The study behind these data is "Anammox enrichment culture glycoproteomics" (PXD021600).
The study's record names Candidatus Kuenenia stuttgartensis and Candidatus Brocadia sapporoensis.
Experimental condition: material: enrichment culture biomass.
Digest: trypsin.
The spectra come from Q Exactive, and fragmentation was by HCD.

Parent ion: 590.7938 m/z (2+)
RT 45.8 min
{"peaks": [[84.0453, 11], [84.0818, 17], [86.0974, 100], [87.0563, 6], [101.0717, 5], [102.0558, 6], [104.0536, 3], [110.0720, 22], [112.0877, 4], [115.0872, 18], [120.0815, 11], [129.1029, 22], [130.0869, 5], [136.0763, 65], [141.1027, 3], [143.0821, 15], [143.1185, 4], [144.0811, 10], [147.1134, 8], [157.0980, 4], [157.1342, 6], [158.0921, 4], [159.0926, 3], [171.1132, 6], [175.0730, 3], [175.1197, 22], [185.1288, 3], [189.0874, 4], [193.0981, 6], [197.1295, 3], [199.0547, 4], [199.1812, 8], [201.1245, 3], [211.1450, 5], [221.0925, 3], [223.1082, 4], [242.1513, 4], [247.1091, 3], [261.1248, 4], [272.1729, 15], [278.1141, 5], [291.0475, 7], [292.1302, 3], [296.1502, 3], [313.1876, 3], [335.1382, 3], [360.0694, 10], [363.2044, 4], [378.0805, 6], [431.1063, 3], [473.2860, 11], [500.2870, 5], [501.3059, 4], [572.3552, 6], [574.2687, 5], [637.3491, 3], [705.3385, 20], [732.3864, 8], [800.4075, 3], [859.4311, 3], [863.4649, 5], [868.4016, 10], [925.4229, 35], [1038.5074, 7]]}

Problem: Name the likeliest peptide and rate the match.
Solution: AALGYNPMSTR (confidence 99%)

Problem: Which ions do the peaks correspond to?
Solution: {"86.0974": "imm. L/I", "136.0763": "imm. Y", "925.4229": "y8", "175.1197": "y1", "705.3385": "y6", "115.0872": "a2", "143.0821": "b2", "868.4016": "y7", "1038.5074": "y9", "171.1132": "int LG", "157.1342": "int AL-CO", "193.0981": "int GY-CO", "87.0563": "imm. N", "574.2687": "y5-NH3", "278.1141": "int YN", "242.1513": "int ALG", "143.1185": "int LG-CO", "363.2044": "y3", "158.0921": "y1-NH3", "112.0877": "imm. R-NH3", "189.0874": "int ST", "185.1288": "int AL", "335.1382": "int GYN", "221.0925": "int GY", "313.1876": "b4", "104.0536": "imm. M", "296.1502": "y5++"}

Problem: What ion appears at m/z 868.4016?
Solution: Ion y7 is the peak at m/z 868.4016: the last 7 residues (YNPMSTR), charge 1+.